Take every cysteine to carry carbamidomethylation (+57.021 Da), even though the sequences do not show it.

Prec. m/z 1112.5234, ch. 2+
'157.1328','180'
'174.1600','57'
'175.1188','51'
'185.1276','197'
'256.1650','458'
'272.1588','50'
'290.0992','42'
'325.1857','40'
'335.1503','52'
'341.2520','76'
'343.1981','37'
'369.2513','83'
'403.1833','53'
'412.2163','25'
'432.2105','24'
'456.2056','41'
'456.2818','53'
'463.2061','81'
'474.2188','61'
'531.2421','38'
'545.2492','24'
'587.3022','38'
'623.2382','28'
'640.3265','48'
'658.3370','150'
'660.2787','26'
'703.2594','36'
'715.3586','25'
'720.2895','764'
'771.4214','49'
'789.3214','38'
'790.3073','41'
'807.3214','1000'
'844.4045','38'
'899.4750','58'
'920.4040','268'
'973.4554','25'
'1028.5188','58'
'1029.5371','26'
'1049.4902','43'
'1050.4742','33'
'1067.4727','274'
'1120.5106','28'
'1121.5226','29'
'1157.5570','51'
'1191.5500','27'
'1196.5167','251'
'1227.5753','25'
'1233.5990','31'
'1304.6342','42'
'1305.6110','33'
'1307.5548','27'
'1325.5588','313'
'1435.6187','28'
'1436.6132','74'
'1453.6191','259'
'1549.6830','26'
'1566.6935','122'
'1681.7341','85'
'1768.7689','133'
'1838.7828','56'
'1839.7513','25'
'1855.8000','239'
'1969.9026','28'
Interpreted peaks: a2 at 157.1328; y1 at 175.1188; b2 at 185.1276; b3 at 256.1650; AIS internal at 272.1588; SSD internal at 290.0992; y2 at 335.1503; a4 at 341.2520; b4 at 369.2513; ISSD internal at 403.1833; b5 at 456.2818; y4 at 463.2061; y5 at 623.2382; b7-H2O at 640.3265; b7 at 658.3370; y6-NH3 at 703.2594; y6 at 720.2895; b8 at 771.4214; y7-H2O at 789.3214; y7-NH3 at 790.3073; y7 at 807.3214; b9 at 899.4750; y8 at 920.4040; b10 at 1028.5188; y9 at 1067.4727; b11 at 1157.5570; y10 at 1196.5167; b12 at 1304.6342; y11-H2O at 1307.5548; y11 at 1325.5588; y12-H2O at 1435.6187; y12 at 1453.6191; y13-NH3 at 1549.6830; y13 at 1566.6935; y14 at 1681.7341; y15 at 1768.7689; y16-NH3 at 1838.7828; y16 at 1855.8000
Assignment: AIAISSDLQEEFISPCGACR (0.99)
Modified residues: only the fixed ones; Calculated monoisotopic mass: 2223.0300 Da; Bonds covered: 17 of 19; Measured neutral mass: 2223.032 Da; Residues whose order the peaks leave open: A1-I2, G17-A18

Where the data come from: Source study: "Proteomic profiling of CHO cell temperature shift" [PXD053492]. The sample is from Cricetulus griseus. Experimental condition: strain: CHO-K1 (monoclonal antibody producing); material: cells; medium: SFM-II; treatment: 37 °C (no shift). Proteins were subjected to digestion with trypsin. Instrument: Orbitrap Eclipse, HCD.